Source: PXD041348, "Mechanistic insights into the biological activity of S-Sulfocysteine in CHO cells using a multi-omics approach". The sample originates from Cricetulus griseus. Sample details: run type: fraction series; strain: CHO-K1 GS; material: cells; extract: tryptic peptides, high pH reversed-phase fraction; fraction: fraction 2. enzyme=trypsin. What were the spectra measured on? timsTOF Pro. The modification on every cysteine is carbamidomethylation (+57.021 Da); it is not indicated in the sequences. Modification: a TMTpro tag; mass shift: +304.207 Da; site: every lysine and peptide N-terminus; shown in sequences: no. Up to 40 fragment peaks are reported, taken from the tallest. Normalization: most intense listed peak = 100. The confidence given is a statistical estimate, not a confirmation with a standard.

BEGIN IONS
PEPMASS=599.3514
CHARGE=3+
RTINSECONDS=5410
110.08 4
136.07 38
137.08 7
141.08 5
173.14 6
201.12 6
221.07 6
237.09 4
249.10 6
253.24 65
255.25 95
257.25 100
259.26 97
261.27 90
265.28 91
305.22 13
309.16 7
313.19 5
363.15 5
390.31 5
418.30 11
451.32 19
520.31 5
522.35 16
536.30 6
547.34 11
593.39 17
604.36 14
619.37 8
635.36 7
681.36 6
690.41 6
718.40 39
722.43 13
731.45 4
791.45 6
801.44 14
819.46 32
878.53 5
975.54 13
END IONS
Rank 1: LEGNTVGVEAAK
How sure: secure, 99%
Precursor error: -0.7 ppm | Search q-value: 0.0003 | Precursor neutral mass: 1795.032 Da
Identified fragments:
390.31,a1
418.30,b1
451.32,y1
522.35,y2
547.34,b2
593.39,y3
604.36,b3
681.36,y11-NH3(2+)
690.41,a4
718.40,b4
722.43,y4
801.44,b5-H2O
819.46,b5
878.53,y6
975.54,b7